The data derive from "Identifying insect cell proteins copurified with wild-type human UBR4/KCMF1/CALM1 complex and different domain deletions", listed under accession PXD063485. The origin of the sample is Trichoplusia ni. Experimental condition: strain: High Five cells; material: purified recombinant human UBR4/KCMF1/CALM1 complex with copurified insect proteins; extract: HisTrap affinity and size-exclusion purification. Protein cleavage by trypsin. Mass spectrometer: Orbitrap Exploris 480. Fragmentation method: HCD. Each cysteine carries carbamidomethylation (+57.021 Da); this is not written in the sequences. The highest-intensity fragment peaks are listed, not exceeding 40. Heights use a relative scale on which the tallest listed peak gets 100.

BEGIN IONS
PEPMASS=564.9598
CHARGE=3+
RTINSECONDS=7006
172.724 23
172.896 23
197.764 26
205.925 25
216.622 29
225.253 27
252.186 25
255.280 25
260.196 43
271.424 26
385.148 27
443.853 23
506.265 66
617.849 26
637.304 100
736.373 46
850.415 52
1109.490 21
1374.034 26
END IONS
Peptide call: SGGQTVSLLNVMMDLK
Posterior probability: 90%
PTMs: none
Chemical formula: C71H125N19O24S2
Matched intensity: 47%
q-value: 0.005
Taxon: Trichoplusia ni
Peak assignments: 260.196: y2 | 506.265: y4 | 637.304: y5 | 736.373: y6 | 850.415: y7